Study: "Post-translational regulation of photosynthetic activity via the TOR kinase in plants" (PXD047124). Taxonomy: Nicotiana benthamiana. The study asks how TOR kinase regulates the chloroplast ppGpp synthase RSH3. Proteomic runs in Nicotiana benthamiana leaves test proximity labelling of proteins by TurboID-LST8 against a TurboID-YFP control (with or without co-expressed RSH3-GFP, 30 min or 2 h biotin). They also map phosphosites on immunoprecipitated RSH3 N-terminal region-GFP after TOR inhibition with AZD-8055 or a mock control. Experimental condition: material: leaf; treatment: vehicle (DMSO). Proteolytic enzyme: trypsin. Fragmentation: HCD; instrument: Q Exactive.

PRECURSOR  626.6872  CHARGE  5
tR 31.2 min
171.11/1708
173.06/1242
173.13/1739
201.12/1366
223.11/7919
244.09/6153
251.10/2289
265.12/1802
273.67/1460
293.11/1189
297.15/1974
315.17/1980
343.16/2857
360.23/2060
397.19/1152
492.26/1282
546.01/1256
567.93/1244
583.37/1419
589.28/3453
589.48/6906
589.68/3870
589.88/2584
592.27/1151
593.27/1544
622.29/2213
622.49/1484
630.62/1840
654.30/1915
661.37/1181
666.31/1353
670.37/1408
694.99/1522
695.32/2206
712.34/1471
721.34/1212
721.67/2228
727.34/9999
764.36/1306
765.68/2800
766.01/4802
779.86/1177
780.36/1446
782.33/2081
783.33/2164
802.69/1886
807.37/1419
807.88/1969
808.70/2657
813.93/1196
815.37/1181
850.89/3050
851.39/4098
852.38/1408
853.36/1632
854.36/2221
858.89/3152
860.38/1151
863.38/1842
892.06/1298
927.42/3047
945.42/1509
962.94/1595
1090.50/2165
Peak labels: y20+++ (727.34) | b3 (244.09) | y21+++ iso1 (766.01) | y15++ (858.89) | y16++ (927.42) | b4 (343.16) | y21+++ (765.68) | y22+++ (808.70) | y19+++ iso1 (695.32) | y20++ (1090.50) | a4 (315.17) | y17++ (962.94) | y19+++ (694.99) | y5 (670.37) | y24+++ (892.06) | b2 (173.06) | y14++ (815.37) | y13++ (779.86)
Assignment: GDAVLSYEDPSAAHSAGGFFNNHDFRGYK 99%
PTMs: none; Elemental formula: C139H193N39O45; Theoretical neutral mass: 3128.4013 Da; Mass error: -0.5 ppm; Intensity explained: 35%; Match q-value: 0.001; Neutral mass: 3128.400 Da